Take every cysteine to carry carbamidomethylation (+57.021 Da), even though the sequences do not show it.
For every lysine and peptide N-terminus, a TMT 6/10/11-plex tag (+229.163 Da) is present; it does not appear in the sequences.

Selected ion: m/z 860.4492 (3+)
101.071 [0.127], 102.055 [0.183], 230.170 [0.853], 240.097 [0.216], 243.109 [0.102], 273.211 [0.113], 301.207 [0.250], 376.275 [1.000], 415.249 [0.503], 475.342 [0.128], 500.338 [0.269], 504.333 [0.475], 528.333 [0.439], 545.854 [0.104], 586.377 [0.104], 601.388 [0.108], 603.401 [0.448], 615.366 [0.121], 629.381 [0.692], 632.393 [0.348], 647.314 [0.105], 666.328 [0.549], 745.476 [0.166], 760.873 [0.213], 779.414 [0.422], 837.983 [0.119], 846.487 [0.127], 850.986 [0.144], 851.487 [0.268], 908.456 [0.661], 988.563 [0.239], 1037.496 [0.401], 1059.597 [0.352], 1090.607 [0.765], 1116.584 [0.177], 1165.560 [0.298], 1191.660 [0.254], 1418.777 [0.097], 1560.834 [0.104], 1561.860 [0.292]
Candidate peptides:
  YSADLEEQQNLAENLQQK, 99%
Modifications: only the fixed ones
Calculated monoisotopic mass: 2578.3281 Da
Precursor mass error: -0.9 ppm
Matched intensity: 51%
Bond coverage: 11 of 17
Species: Gallus gallus
Neutral mass: 2578.326 Da
Order not fixed by the main ion series: Y1-D4, Q9-L11, E13-N14
Annotated peaks:
101.071 [0.127] (immonium Q), 102.055 [0.183] (immonium E), 230.170 [0.853] (whole tag), 240.097 [0.216] (unknown), 243.109 [0.102] (int. QN), 273.211 [0.113] (unknown), 301.207 [0.250] (unknown), 376.275 [1.000] (y_1), 415.249 [0.503] (unknown), 475.342 [0.128] (unknown), 500.338 [0.269] (unknown), 504.333 [0.475] (y_2), 528.333 [0.439] (unknown), 545.854 [0.104] (unknown), 586.377 [0.104] (unknown), 601.388 [0.108] (unknown), 603.401 [0.448] (unknown), 615.366 [0.121] (y_3-NH3), 629.381 [0.692] (unknown), 632.393 [0.348] (y_3), 647.314 [0.105] (unknown), 666.328 [0.549] (b_4), 745.476 [0.166] (y_4), 760.873 [0.213] (unknown), 779.414 [0.422] (b_5), 837.983 [0.119] (unknown), 846.487 [0.127] (unknown), 850.986 [0.144] (unknown), 851.487 [0.268] (unknown), 908.456 [0.661] (b_6), 988.563 [0.239] (y_6), 1037.496 [0.401] (b_7), 1059.597 [0.352] (y_7), 1090.607 [0.765] (unknown), 1116.584 [0.177] (unknown), 1165.560 [0.298] (b_8), 1191.660 [0.254] (unknown), 1418.777 [0.097] (unknown), 1560.834 [0.104] (unknown), 1561.860 [0.292] (unknown)

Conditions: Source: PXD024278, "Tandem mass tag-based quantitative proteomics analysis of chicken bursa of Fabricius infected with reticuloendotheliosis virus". Derived from Gallus gallus. Sample conditions: strain: specific-pathogen-free chicken; material: bursa of Fabricius; fraction: 5. The digesting enzyme was trypsin. Acquisition: HCD on Q Exactive Plus.